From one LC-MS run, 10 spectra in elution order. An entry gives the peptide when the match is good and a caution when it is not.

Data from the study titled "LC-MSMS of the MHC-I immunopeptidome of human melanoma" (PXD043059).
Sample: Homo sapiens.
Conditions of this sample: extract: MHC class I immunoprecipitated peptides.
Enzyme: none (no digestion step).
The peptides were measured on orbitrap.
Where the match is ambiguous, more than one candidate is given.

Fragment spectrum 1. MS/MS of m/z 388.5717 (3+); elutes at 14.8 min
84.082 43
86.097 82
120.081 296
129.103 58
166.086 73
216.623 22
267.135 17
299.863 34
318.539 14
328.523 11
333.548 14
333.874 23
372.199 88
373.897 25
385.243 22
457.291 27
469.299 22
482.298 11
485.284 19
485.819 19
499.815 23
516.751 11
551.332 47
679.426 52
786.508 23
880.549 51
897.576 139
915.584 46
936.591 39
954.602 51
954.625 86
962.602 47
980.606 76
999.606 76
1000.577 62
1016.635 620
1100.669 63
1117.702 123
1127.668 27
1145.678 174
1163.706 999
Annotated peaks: 1163.706 -> prec | 120.081 -> imm F | 897.576 -> b7 | 372.199 -> b3 | 86.097 -> imm L/I | 980.606 -> b8-18 | 166.086 -> y1 | 679.426 -> y5 | 880.549 -> b7-17 | 551.332 -> y4 | 84.082 -> imm K-17 | 457.291 -> a4 | 499.815 -> b8(2+) | 385.243 -> b6(2+) | 485.284 -> b4 | 267.135 -> y2
Rank 1: RTNIKRKTF
Match confidence: 0.99
Modified residues: none
Calculated mass: 1162.6935 Da
Source protein: Polycomb protein SUZ12 (SUZ12, Q15022)
Taxon: Homo sapiens
Neutral mass: 1162.693 Da
Order taken from the database: R1-N3

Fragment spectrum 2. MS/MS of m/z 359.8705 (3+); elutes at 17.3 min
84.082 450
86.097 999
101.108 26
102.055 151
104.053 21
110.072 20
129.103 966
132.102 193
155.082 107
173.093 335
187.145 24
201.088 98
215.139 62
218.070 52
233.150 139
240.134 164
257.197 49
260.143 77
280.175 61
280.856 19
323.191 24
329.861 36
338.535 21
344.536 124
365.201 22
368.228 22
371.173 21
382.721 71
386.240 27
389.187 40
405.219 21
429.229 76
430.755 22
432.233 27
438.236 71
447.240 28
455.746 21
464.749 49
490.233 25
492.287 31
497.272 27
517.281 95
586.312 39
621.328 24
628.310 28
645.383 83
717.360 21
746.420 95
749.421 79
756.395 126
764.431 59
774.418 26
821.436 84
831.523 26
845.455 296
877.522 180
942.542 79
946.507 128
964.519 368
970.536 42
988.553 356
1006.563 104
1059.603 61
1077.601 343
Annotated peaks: 86.097 -> imm L/I | 84.082 -> imm K-17 | 988.553 -> y8-18 | 1077.601 -> prec | 173.093 -> a2 | 845.455 -> b7 | 132.102 -> y1 | 877.522 -> y7 | 102.055 -> imm E | 233.150 -> y2 | 946.507 -> b8 | 1006.563 -> y8 | 201.088 -> b2 | 517.281 -> int KKEM | 749.421 -> y6 | 260.143 -> int MK | 215.139 -> y2-18 | 257.197 -> int KK | 464.749 -> b8-18(2+) | 389.187 -> int KEM | 492.287 -> y4 | 386.240 -> int EKK | 101.108 -> imm K | 490.233 -> int EMKT | 621.328 -> y5 | 430.755 -> y7-17(2+) | 368.228 -> int EKK-18 | 717.360 -> b6 | 104.053 -> imm M | 371.173 -> int KEM-18
Rank 1: AEKKEMKTI
Match confidence: 0.99
Modified residues: none
Calculated mass: 1076.5900 Da
Source protein: Actin-related protein 2/3 complex subunit 2 (ARPC2, O15144)
Taxon: Homo sapiens
Neutral mass: 1076.590 Da
Order taken from the database: none

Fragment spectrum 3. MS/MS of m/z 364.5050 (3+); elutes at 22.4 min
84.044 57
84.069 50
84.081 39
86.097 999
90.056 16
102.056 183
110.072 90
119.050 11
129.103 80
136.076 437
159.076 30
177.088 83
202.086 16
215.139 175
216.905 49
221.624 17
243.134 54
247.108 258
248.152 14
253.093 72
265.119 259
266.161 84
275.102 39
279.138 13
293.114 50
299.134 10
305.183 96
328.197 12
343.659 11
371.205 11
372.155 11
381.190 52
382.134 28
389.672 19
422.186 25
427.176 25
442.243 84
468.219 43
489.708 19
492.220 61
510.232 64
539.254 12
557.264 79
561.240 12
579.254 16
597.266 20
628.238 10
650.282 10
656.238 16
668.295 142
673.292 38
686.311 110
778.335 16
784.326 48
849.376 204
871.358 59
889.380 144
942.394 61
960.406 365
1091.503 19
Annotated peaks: 86.097 -> imm L/I | 136.076 -> imm Y | 960.406 -> y8-18 | 265.119 -> int EY-28 | 849.376 -> y7 | 102.056 -> imm E | 215.139 -> a2 | 668.295 -> y6-18 | 686.311 -> y6 | 305.183 -> y3 | 110.072 -> imm H | 442.243 -> y4 | 266.161 -> int HK | 177.088 -> y2 | 557.264 -> y5 | 253.093 -> int DH | 510.232 -> int EDHK | 84.044 -> imm E-18 | 243.134 -> b2 | 381.190 -> int DHK | 293.114 -> int EY | 468.219 -> int DHKS | 275.102 -> int EY-18 | 84.081 -> imm K-17 | 159.076 -> y2-18 | 382.134 -> int EDH | 1091.503 -> prec | 489.708 -> y8(2+) | 221.624 -> y4(2+) | 90.056 -> y1 | 279.138 -> y5(2+) | 539.254 -> y5-18 | 343.659 -> y6(2+)
Rank 1: LEYEDHKSA
Match confidence: 0.99
Modified residues: none
Calculated mass: 1090.4931 Da
Source protein: Heterogeneous nuclear ribonucleoprotein R (HNRNPR, O43390)
Taxon: Homo sapiens
Neutral mass: 1090.493 Da
Order taken from the database: none

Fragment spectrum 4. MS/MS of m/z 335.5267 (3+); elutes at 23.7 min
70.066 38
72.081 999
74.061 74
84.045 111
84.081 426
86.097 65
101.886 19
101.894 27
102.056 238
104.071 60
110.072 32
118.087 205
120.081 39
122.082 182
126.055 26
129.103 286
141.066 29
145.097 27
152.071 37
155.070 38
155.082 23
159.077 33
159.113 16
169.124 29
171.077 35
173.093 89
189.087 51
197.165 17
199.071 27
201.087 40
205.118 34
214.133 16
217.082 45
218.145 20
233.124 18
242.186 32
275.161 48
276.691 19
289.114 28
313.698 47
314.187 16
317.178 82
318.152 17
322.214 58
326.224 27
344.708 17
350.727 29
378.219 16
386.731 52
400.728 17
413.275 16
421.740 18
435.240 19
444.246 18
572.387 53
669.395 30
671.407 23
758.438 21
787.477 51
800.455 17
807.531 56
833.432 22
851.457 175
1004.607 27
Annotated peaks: 72.081 -> imm V | 84.081 -> imm K-17 | 102.056 -> imm E | 118.087 -> y1 | 84.045 -> imm E-18 | 74.061 -> imm T | 86.097 -> imm L/I | 205.118 -> y2 | 242.186 -> b2 | 671.407 -> b6 | 435.240 -> b8-18(2+) | 444.246 -> b8(2+) | 800.455 -> b7 | 400.728 -> b7(2+)
Rank 1: KLKETAESV
Match confidence: 0.99
Modified residues: none
Calculated mass: 1003.5550 Da
Source protein: Heat shock 70 kDa protein 4 (HSPA4, P34932)
Taxon: Homo sapiens
Neutral mass: 1003.558 Da
Order taken from the database: K1-L2, K3-A6

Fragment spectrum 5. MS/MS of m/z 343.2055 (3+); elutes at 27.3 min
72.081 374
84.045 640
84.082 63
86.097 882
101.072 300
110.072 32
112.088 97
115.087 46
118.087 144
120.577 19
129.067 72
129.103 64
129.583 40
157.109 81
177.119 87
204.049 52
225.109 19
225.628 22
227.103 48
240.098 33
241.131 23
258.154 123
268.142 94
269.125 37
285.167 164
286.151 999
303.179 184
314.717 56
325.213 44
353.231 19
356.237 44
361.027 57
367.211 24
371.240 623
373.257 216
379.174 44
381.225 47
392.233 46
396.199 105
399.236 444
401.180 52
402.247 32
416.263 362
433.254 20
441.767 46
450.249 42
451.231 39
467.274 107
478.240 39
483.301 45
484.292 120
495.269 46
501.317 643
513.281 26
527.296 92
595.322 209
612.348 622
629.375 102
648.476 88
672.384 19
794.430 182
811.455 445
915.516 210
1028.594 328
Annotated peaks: 286.151 -> b2 | 86.097 -> imm L/I | 501.317 -> y4 | 84.045 -> imm E-18 | 371.240 -> a3 | 612.348 -> y5-17 | 811.455 -> b6 | 399.236 -> b3 | 72.081 -> imm V | 101.072 -> imm Q | 373.257 -> y3 | 794.430 -> b6-17 | 285.167 -> int QR | 118.087 -> y1 | 258.154 -> a2 | 484.292 -> y4-17 | 629.375 -> y5 | 112.088 -> imm R-17 | 268.142 -> b2-18 | 527.296 -> b4 | 381.225 -> b3-18 | 269.125 -> b2-17
Rank 1: REIQQRVV
Match confidence: 0.99
Modified residues: none
Calculated mass: 1026.5934 Da
Source protein: Transmembrane protein 161A (TMEM161A, Q9NX61)
Taxon: Homo sapiens
Neutral mass: 1026.595 Da
Order taken from the database: R1-E2

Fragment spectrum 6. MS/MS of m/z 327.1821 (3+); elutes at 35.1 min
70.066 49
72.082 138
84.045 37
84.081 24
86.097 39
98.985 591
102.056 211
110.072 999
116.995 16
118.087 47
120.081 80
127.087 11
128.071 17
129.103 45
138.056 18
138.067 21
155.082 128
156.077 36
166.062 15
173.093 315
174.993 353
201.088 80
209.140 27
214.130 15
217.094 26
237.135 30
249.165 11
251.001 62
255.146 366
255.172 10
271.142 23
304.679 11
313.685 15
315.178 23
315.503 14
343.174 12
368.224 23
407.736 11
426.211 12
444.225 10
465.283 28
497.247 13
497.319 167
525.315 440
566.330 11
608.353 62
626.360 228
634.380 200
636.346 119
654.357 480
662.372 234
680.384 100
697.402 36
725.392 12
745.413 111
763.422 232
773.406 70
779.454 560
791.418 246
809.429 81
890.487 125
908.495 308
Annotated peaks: 110.072 -> imm H | 779.454 -> y7 | 255.146 -> y2 | 173.093 -> a2 | 908.495 -> y8 | 102.056 -> imm E | 72.082 -> imm V | 890.487 -> y8-18 | 201.088 -> b2 | 70.066 -> imm P | 118.087 -> y1 | 86.097 -> imm L/I | 84.045 -> imm E-18 | 697.402 -> a7 | 237.135 -> y2-18 | 465.283 -> y4 | 315.178 -> int GRT | 497.247 -> b5-18 | 725.392 -> b7 | 343.174 -> int EGR | 566.330 -> y5
Rank 1: AEGRTPIHV
Match confidence: 0.99
Modified residues: none
Calculated mass: 978.5247 Da
Source protein: Rabankyrin-5 (ANKFY1, Q9P2R3)
Taxon: Homo sapiens
Neutral mass: 978.524 Da
Order taken from the database: G3-R4, P6-I7

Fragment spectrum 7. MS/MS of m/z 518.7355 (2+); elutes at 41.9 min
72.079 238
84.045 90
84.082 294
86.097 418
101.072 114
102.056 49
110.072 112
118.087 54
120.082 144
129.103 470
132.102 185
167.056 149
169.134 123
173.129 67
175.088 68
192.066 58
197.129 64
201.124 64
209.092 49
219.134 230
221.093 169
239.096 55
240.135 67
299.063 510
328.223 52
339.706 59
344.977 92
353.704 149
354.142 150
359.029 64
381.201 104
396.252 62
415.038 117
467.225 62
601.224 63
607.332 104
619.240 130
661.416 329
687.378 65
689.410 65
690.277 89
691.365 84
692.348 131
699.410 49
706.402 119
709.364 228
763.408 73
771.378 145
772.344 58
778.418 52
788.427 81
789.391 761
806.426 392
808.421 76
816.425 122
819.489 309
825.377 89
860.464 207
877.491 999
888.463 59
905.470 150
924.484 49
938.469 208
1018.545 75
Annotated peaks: 86.097 -> imm L/I | 219.134 -> y2 | 132.102 -> y1 | 619.240 -> b6 | 101.072 -> imm Q | 84.045 -> imm E-18 | 690.277 -> b7 | 201.124 -> y2-18 | 601.224 -> b6-18 | 102.056 -> imm E
Rank 1: M(ox)PSESAAQSL
Match confidence: 0.90
Modified residues: oxidation on M1
Calculated mass: 1035.4543 Da
Source protein: Pleiotropic regulator 1 (PLRG1, O43660)
Taxon: Homo sapiens
Neutral mass: 1035.456 Da
Order taken from the database: M1-A6
Apparently also in the isolation window: SEHLKNPVI/2 at m/z 518.79, with 328.223 -> y3 | 354.142 -> b3 | 467.225 -> b4 | 709.364 -> b6

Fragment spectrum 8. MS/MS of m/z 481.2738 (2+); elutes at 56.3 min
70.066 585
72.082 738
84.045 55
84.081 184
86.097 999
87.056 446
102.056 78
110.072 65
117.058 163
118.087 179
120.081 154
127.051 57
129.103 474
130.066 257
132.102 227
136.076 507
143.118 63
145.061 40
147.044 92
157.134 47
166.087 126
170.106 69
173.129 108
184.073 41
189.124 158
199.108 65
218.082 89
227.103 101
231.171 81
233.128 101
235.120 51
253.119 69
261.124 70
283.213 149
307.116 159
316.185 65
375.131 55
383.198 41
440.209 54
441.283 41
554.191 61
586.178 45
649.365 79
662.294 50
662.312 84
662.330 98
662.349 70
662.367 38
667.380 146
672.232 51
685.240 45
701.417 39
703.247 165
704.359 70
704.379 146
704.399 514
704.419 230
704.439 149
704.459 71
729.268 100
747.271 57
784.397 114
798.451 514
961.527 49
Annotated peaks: 86.097 -> imm L/I | 72.082 -> imm V | 70.066 -> imm P | 136.076 -> imm Y | 132.102 -> y1 | 84.081 -> imm K-17 | 233.128 -> a2 | 231.171 -> y2 | 102.056 -> imm E | 261.124 -> b2 | 84.045 -> imm E-18 | 701.417 -> y7
Rank 1: YPEGGVKVL
Match confidence: 0.70
Neutral mass: 960.533 Da

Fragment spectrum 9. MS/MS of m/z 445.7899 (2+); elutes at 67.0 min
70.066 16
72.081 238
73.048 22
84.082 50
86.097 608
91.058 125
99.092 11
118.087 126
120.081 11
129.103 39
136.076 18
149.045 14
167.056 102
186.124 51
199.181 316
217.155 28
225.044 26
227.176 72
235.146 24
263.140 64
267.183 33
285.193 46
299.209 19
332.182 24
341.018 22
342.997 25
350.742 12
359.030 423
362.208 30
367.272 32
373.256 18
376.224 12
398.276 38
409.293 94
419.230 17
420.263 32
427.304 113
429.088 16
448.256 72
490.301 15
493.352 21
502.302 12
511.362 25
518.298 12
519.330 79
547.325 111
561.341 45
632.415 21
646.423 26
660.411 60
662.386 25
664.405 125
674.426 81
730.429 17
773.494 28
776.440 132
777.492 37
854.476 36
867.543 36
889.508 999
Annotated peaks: 86.097 -> imm L/I | 199.181 -> a2 | 72.081 -> imm V | 118.087 -> y1 | 664.405 -> y6 | 674.426 -> b6 | 448.256 -> int GKVY | 227.176 -> b2 | 84.082 -> imm K-17 | 285.193 -> int GKV | 398.276 -> int LGKV | 777.492 -> y7 | 362.208 -> y3-18 | 773.494 -> b7 | 217.155 -> y2 | 511.362 -> b5 | 493.352 -> b5-18 | 299.209 -> int LGK | 136.076 -> imm Y | 490.301 -> int KVYV
Rank 1: LLGKVYVV
Match confidence: 0.99
Modified residues: none
Calculated mass: 889.5637 Da
Source protein: Kelch-like protein 24 (KLHL24, Q6TFL4)
Taxon: Homo sapiens
Neutral mass: 889.565 Da
Order taken from the database: G3-V5

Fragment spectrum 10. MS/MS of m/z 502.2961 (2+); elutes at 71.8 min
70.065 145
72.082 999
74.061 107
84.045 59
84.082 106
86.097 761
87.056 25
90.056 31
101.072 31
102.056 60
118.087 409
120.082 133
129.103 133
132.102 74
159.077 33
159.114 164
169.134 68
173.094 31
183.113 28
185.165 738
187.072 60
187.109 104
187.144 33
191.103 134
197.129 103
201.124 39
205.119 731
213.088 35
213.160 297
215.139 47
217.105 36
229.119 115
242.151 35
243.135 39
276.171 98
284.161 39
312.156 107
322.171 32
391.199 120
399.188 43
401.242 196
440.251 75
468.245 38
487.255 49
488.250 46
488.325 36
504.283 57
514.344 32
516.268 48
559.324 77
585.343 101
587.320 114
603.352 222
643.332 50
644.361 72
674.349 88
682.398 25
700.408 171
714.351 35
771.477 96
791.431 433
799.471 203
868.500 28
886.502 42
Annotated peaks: 72.082 -> imm V | 86.097 -> imm L/I | 185.165 -> a2 | 205.119 -> y2 | 791.431 -> y7 | 118.087 -> y1 | 213.160 -> b2 | 603.352 -> b5 | 799.471 -> b7 | 401.242 -> y4 | 700.408 -> b6 | 70.065 -> imm P | 120.082 -> imm F | 391.199 -> int FKD | 312.156 -> int DPV | 84.082 -> imm K-17 | 187.109 -> y2-18 | 197.129 -> int PV | 585.343 -> b5-18 | 276.171 -> int FK | 771.477 -> a7 | 440.251 -> int KDPV | 644.361 -> y6 | 169.134 -> int PV-28 | 504.283 -> int LFKD | 516.268 -> y5 | 488.250 -> int FKDP | 399.188 -> int DPVS | 886.502 -> b8 | 284.161 -> int PVS | 488.325 -> b4 | 213.088 -> int DP | 868.500 -> b8-18 | 682.398 -> b6-18
Rank 1: VLFKDPVSV
Match confidence: 0.99
Modified residues: none
Calculated mass: 1002.5750 Da
Source protein: Exostosin-like 1 (EXTL1, Q92935)
Taxon: Homo sapiens
Neutral mass: 1002.578 Da
Order taken from the database: V1-L2